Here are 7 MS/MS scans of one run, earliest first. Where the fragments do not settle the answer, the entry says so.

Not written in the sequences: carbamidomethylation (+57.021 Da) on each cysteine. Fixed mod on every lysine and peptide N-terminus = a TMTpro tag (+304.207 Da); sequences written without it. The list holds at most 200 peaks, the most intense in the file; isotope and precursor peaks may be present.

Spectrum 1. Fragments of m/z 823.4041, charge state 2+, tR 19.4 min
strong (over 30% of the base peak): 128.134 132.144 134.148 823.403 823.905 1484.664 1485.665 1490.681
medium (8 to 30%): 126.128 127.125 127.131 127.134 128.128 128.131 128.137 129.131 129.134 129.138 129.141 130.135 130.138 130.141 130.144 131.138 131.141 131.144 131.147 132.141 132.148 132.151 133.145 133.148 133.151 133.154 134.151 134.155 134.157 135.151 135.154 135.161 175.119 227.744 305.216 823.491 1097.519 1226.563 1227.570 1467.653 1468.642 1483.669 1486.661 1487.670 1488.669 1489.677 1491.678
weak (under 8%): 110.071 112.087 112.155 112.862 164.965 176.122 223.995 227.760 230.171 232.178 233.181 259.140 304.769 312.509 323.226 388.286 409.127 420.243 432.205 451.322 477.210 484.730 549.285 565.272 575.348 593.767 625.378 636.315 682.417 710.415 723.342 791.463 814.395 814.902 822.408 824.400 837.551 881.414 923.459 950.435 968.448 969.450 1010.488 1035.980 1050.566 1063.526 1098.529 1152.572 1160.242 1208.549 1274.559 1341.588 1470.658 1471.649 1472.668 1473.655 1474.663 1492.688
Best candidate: DESSTGSLAMSTR
Posterior probability: 99%
Labelled peaks: 112.087 Imm-R-NH3, 126.128 reporter ion, 127.125 reporter ion, 127.131 reporter ion, 127.134 reporter ion, 128.128 reporter ion, 128.131 reporter ion, 128.134 reporter ion, 128.137 reporter ion, 129.131 reporter ion, 129.134 reporter ion, 129.138 reporter ion, 129.141 reporter ion, 130.135 reporter ion, 130.138 reporter ion, 130.141 reporter ion, 130.144 reporter ion, 131.138 reporter ion, 131.141 reporter ion, 131.144 reporter ion, 131.147 reporter ion, 132.141 reporter ion, 132.144 reporter ion, 132.148 reporter ion, 132.151 reporter ion, 133.145 reporter ion, 133.148 reporter ion, 133.151 reporter ion, 133.154 reporter ion, 134.148 reporter ion, 134.151 reporter ion, 134.155 reporter ion, 134.157 reporter ion, 135.151 reporter ion, 135.154 reporter ion, 135.161 reporter ion, 175.119 y1+, 176.122 y1+ 13C, 259.140 y2-NH3+, 305.216 cleaved tag, 420.243 b1+, 477.210 y4-NH3+, 549.285 b2+, 565.272 y5+, 636.315 b3+, 723.342 b4+, 814.395 precursor-H2O++, 814.902 precursor-H2O++ 13C, 823.403 precursor++, 823.905 precursor++ 13C, 824.400 precursor++ 13C2, 881.414 b6+, 923.459 y9+, 950.435 b7-H2O+, 968.448 b7+, 969.450 b7+ 13C, 1010.488 y10+, 1063.526 b8-H2O+, 1097.519 y11+, 1098.529 y11+ 13C, 1152.572 b9+, 1208.549 y12-H2O+, 1226.563 y12+, 1227.570 y12+ 13C

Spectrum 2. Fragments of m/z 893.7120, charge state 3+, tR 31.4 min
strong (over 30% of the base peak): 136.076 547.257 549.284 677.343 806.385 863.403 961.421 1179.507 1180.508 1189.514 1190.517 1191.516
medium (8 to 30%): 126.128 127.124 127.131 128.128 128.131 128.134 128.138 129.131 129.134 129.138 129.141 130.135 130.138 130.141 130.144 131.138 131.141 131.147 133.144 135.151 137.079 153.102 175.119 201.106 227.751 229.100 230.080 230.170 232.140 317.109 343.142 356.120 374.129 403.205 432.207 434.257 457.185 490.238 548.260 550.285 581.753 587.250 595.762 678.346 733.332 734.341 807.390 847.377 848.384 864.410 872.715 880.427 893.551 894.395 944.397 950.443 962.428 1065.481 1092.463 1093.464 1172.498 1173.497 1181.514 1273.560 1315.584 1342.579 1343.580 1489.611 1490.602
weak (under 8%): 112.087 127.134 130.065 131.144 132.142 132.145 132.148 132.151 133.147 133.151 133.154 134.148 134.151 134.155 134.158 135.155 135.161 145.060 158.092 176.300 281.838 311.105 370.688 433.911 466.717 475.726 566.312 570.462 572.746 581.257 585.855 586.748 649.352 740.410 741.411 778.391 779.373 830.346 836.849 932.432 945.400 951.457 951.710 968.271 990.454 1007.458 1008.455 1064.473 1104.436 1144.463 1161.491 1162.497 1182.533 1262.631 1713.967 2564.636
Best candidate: EDQEGSGGDYM[+15.9949]PMNNWGSGNGR at M+1
Posterior probability: 99%
Labelled peaks: 112.087 Imm-R-NH3, 126.128 reporter ion, 127.124 reporter ion, 127.131 reporter ion, 127.134 reporter ion, 128.128 reporter ion, 128.131 reporter ion, 128.134 reporter ion, 128.138 reporter ion, 129.131 reporter ion, 129.134 reporter ion, 129.138 reporter ion, 129.141 reporter ion, 130.135 reporter ion, 130.138 reporter ion, 130.141 reporter ion, 130.144 reporter ion, 131.138 reporter ion, 131.141 reporter ion, 131.144 reporter ion, 131.147 reporter ion, 132.142 reporter ion, 132.145 reporter ion, 132.148 reporter ion, 132.151 reporter ion, 133.144 reporter ion, 133.147 reporter ion, 133.151 reporter ion, 133.154 reporter ion, 134.148 reporter ion, 134.151 reporter ion, 134.155 reporter ion, 134.158 reporter ion, 135.151 reporter ion, 135.155 reporter ion, 135.161 reporter ion, 136.076 Imm-Y, 137.079 Imm-Y 13C, 145.060 internal-GS, 158.092 y1-NH3+, 175.119 y1+, 201.106 internal-PM-CO, 229.100 internal-PM, 232.140 y2+, 311.105 internal-YM[+15.9949], 317.109 internal-SGGD, 343.142 internal-PMN, 403.205 y4+, 434.257 b1+, 457.185 internal-PMNN, 490.238 y5+, 547.257 y6+, 548.260 y6+ 13C, 549.284 b2+, 550.285 b2+ 13C, 586.748 y11-NH3++, 587.250 y11-NH3++ 13C, 649.352 a3+, 677.343 b3+, 678.346 b3+ 13C, 733.332 y7+, 734.341 y7+ 13C, 778.391 a4+, 806.385 b4+, 807.390 b4+ 13C, 830.346 y8-NH3+, 847.377 y8+, 848.384 y8+ 13C, 863.403 b5+, 864.410 b5+ 13C, 932.432 b6-H2O+, 944.397 y9-NH3+, 945.400 y9-NH3+ 13C, 950.443 b6+, 961.421 y9+, 962.428 y9+ 13C, 1007.458 b7+, 1008.455 b7+ 13C, 1064.473 b8+, 1065.481 b8+ 13C, 1092.463 y10+, 1093.464 y10+ 13C, 1161.491 b9-H2O+, 1162.497 b9-H2O+ 13C, 1172.498 y11-NH3+, 1173.497 y11-NH3+ 13C, 1179.507 b9+, 1180.508 b9+ 13C, 1181.514 b9+ 13C2, 1189.514 y11+, 1190.517 y11+ 13C, 1191.516 y11+ 13C2, 1342.579 b10+, 1343.580 b10+ 13C, 1489.611 b11+, 1490.602 b11+ 13C

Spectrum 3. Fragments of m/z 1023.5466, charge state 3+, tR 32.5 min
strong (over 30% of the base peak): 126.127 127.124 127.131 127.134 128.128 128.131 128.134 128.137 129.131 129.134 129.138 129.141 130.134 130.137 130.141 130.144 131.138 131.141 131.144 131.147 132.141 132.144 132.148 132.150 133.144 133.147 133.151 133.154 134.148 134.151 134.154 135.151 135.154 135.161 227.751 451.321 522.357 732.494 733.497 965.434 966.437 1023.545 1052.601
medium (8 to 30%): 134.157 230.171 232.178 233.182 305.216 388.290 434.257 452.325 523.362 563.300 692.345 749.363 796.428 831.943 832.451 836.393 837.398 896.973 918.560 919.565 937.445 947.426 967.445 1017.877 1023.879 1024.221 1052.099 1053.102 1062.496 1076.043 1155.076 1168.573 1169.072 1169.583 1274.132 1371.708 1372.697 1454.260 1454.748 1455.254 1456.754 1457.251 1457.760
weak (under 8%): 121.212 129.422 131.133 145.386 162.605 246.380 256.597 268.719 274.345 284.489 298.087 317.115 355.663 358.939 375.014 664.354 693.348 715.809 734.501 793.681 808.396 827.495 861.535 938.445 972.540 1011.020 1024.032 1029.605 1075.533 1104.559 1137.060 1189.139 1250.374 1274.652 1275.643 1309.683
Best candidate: EEEGSEPPKAETQEGEPIAK at M+1
Posterior probability: 99%
Labelled peaks: 126.127 reporter ion, 127.124 reporter ion, 127.131 reporter ion, 127.134 reporter ion, 128.128 reporter ion, 128.131 reporter ion, 128.134 reporter ion, 128.137 reporter ion, 129.131 reporter ion, 129.134 reporter ion, 129.138 reporter ion, 129.141 reporter ion, 130.134 reporter ion, 130.137 reporter ion, 130.141 reporter ion, 130.144 reporter ion, 131.133 reporter ion, 131.138 reporter ion, 131.141 reporter ion, 131.144 reporter ion, 131.147 reporter ion, 132.141 reporter ion, 132.144 reporter ion, 132.148 reporter ion, 132.150 reporter ion, 133.144 reporter ion, 133.147 reporter ion, 133.151 reporter ion, 133.154 reporter ion, 134.148 reporter ion, 134.151 reporter ion, 134.154 reporter ion, 134.157 reporter ion, 135.151 reporter ion, 135.154 reporter ion, 135.161 reporter ion, 305.216 cleaved tag, 434.257 b1+, 451.321 y1+, 452.325 y1+ 13C, 522.357 y2+, 523.362 y2+ 13C, 563.300 b2+, 664.354 a3+, 692.345 b3+, 693.348 b3+ 13C, 732.494 y4+, 733.497 y4+ 13C, 734.501 y4+ 13C2, 749.363 b4+, 796.428 b9++, 808.396 a5+, 827.495 internal-PPKAE, 831.943 b10++, 832.451 b10++ 13C, 836.393 b5+, 837.398 b5+ 13C, 861.535 y5+, 918.560 y6+, 919.565 y6+ 13C, 937.445 a6+, 938.445 a6+ 13C, 947.426 b6-H2O+, 965.434 b6+, 966.437 b6+ 13C, 967.445 b6+ 13C2, 1011.020 b13++, 1052.099 y14++, 1052.601 y14++ 13C, 1053.102 y14++ 13C2, 1062.496 b7+, 1075.533 b14++, 1076.043 b14++ 13C, 1168.573 b16++, 1169.072 b16++ 13C, 1169.583 b16++ 13C2

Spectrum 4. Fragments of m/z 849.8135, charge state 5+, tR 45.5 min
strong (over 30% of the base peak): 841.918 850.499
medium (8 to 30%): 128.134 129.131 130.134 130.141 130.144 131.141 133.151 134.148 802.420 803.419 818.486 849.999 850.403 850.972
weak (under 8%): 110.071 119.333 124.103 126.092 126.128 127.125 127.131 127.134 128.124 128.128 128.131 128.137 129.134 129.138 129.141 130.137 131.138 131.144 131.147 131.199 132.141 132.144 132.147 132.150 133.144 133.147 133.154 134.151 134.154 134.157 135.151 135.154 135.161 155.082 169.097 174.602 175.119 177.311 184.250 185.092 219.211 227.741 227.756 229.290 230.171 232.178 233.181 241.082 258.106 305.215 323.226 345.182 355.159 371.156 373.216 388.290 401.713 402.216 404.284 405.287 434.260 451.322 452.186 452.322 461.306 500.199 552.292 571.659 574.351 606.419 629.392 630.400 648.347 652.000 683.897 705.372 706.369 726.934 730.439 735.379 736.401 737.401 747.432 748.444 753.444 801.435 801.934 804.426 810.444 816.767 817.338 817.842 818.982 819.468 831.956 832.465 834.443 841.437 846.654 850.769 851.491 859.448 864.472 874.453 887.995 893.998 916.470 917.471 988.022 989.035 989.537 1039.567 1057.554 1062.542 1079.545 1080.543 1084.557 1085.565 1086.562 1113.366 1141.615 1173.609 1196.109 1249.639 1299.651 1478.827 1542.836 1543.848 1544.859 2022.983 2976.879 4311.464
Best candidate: VGPADDGPAPSGEEEGEGGGEAGGKEPAADAAPGPSAAFR at M+2
Posterior probability: 90%
Labelled peaks: 126.128 reporter ion, 127.125 reporter ion, 127.131 reporter ion, 127.134 reporter ion, 128.124 reporter ion, 128.128 reporter ion, 128.131 reporter ion, 128.134 reporter ion, 128.137 reporter ion, 129.131 reporter ion, 129.134 reporter ion, 129.138 reporter ion, 129.141 reporter ion, 130.134 reporter ion, 130.137 reporter ion, 130.141 reporter ion, 130.144 reporter ion, 131.138 reporter ion, 131.141 reporter ion, 131.144 reporter ion, 131.147 reporter ion, 132.141 reporter ion, 132.144 reporter ion, 132.147 reporter ion, 132.150 reporter ion, 133.144 reporter ion, 133.147 reporter ion, 133.151 reporter ion, 133.154 reporter ion, 134.148 reporter ion, 134.151 reporter ion, 134.154 reporter ion, 134.157 reporter ion, 135.151 reporter ion, 135.154 reporter ion, 135.161 reporter ion, 175.119 y1+, 305.215 cleaved tag, 355.159 internal-PAAD, 371.156 internal-PSGE, 401.713 y8++, 402.216 y8++ 13C, 404.284 b1+, 405.287 b1+ 13C, 461.306 b2+, 500.199 internal-PSGEE, 629.392 b4+, 630.400 b4+ 13C, 648.347 y6+, 705.372 y7+, 706.369 y7+ 13C, 730.439 internal-KEPA, 802.420 y8+, 803.419 y8+ 13C, 804.426 y8+ 13C2, 841.437 b6-H2O+, 859.448 b6+, 916.470 b7+, 917.471 b7+ 13C, 1084.557 b9+, 1085.565 b9+ 13C, 1086.562 b9+ 13C2

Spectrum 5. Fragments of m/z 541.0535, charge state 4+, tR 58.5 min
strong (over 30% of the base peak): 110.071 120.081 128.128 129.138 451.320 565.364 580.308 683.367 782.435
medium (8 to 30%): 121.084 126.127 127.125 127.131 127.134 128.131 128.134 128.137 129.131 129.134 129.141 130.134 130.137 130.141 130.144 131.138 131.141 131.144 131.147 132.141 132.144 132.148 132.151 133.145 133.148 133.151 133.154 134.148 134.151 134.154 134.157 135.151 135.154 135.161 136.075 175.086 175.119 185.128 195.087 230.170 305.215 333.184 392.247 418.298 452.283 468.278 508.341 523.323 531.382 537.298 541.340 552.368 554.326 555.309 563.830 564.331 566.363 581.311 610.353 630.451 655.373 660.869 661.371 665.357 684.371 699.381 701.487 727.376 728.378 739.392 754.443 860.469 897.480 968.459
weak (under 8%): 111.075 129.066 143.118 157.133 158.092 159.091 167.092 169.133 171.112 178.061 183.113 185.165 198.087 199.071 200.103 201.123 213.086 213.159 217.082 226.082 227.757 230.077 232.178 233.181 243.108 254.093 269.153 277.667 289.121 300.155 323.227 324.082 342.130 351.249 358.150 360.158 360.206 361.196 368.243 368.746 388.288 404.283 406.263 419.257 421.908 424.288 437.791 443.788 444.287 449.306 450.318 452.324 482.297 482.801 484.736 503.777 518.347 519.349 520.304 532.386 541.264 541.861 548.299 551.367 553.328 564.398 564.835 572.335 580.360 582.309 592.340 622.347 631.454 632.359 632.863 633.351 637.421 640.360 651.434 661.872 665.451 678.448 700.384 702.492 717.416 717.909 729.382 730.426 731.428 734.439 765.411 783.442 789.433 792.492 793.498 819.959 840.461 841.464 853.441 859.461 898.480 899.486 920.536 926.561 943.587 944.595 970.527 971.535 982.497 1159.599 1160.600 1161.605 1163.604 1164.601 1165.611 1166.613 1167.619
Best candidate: SMGFIGHYLDQKR at M+1
Posterior probability: 99%
Labelled peaks: 110.071 Imm-H, 111.075 Imm-H 13C, 120.081 Imm-F, 121.084 Imm-F 13C, 126.127 reporter ion, 127.125 reporter ion, 127.131 reporter ion, 127.134 reporter ion, 128.128 reporter ion, 128.131 reporter ion, 128.134 reporter ion, 128.137 reporter ion, 129.131 reporter ion, 129.134 reporter ion, 129.138 reporter ion, 129.141 reporter ion, 130.134 reporter ion, 130.137 reporter ion, 130.141 reporter ion, 130.144 reporter ion, 131.138 reporter ion, 131.141 reporter ion, 131.144 reporter ion, 131.147 reporter ion, 132.141 reporter ion, 132.144 reporter ion, 132.148 reporter ion, 132.151 reporter ion, 133.145 reporter ion, 133.148 reporter ion, 133.151 reporter ion, 133.154 reporter ion, 134.148 reporter ion, 134.151 reporter ion, 134.154 reporter ion, 134.157 reporter ion, 135.151 reporter ion, 135.154 reporter ion, 135.161 reporter ion, 136.075 Imm-Y, 158.092 y1-NH3+, 175.119 y1+, 305.215 cleaved tag, 358.150 internal-GHY, 368.243 y3++, 368.746 y3++ 13C, 392.247 b1+, 421.908 y7+++, 482.297 y5++, 482.801 y5++ 13C, 563.830 y6++, 564.331 y6++ 13C, 564.835 y6++ 13C2, 580.308 b3+, 581.311 b3+ 13C, 632.359 y7++, 632.863 y7++ 13C, 660.869 y8++, 661.371 y8++ 13C, 661.872 y8++ 13C2, 699.381 a4+, 700.384 a4+ 13C, 717.416 y9++, 727.376 b4+, 728.378 b4+ 13C, 729.382 b4+ 13C2, 782.435 y10-NH3++, 840.461 b5+, 841.464 b5+ 13C, 897.480 b6+, 898.480 b6+ 13C, 899.486 b6+ 13C2

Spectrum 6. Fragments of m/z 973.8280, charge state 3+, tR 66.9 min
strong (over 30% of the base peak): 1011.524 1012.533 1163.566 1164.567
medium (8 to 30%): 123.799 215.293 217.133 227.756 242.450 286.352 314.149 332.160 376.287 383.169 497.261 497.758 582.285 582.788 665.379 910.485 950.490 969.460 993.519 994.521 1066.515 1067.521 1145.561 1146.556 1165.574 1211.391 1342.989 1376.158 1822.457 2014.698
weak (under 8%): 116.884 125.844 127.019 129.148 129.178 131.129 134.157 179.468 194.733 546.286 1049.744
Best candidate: VSSSSGTTPFSSAAALPPGSYASLESR at M+1
Posterior probability: 60%
Labelled peaks: 134.157 reporter ion, 314.149 internal-PFS-H2O, 332.160 internal-PFS, 376.287 a1+, 582.285 y11++, 582.788 y11++ 13C, 665.379 b4+, 910.485 b7+, 969.460 y9+, 993.519 b8-H2O+, 994.521 b8-H2O+ 13C, 1011.524 b8+, 1012.533 b8+ 13C, 1066.515 y10+, 1067.521 y10+ 13C, 1145.561 y11-H2O+, 1146.556 y11-H2O+ 13C, 1163.566 y11+, 1164.567 y11+ 13C, 1165.574 y11+ 13C2

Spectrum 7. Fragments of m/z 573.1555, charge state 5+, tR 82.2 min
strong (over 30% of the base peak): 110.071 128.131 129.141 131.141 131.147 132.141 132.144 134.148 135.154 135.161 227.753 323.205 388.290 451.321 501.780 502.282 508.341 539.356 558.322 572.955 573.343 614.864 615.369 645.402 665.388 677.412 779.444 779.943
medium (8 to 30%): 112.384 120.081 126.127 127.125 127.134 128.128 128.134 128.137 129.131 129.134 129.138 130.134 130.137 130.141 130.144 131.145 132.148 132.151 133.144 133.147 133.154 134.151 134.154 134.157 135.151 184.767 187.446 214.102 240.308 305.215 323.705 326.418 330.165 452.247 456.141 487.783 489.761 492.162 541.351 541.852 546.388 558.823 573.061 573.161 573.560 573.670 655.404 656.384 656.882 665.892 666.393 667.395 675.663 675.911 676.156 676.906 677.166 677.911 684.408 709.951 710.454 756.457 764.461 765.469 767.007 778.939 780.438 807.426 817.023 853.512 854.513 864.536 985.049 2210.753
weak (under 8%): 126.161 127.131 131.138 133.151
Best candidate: RESPEVLLTLDILKHGK at M+1
Posterior probability: 99%
Labelled peaks: 110.071 Imm-H, 126.127 reporter ion, 127.125 reporter ion, 127.131 reporter ion, 127.134 reporter ion, 128.128 reporter ion, 128.131 reporter ion, 128.134 reporter ion, 128.137 reporter ion, 129.131 reporter ion, 129.134 reporter ion, 129.138 reporter ion, 129.141 reporter ion, 130.134 reporter ion, 130.137 reporter ion, 130.141 reporter ion, 130.144 reporter ion, 131.138 reporter ion, 131.141 reporter ion, 131.145 reporter ion, 131.147 reporter ion, 132.141 reporter ion, 132.144 reporter ion, 132.148 reporter ion, 132.151 reporter ion, 133.144 reporter ion, 133.147 reporter ion, 133.151 reporter ion, 133.154 reporter ion, 134.148 reporter ion, 134.151 reporter ion, 134.154 reporter ion, 134.157 reporter ion, 135.151 reporter ion, 135.154 reporter ion, 135.161 reporter ion, 305.215 cleaved tag, 323.205 y3++, 323.705 y3++ 13C, 330.165 internal-TLD, 451.321 y1+, 452.247 b5++, 501.780 b6++, 502.282 b6++ 13C, 508.341 y2+, 539.356 y4++, 558.322 b7++, 558.823 b7++ 13C, 572.955 precursor^5, 573.161 precursor^5 13C, 614.864 b8++, 615.369 b8++ 13C, 645.402 y3+, 656.384 b9-H2O++, 656.882 b9-H2O++ 13C, 665.388 b9++, 665.892 b9++ 13C, 666.393 b9++ 13C2, 709.951 y7++, 710.454 y7++ 13C, 779.444 b11++, 779.943 b11++ 13C, 780.438 b11++ 13C2, 817.023 y9++

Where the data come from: The sample derives from Homo sapiens. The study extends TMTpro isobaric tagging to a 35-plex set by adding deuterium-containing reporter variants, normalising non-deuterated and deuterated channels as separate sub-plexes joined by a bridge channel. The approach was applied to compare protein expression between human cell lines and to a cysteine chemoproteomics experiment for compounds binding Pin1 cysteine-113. Conditions of this sample: material: cells. Cleaved with trypsin. The peptide ions were fragmented by HCD.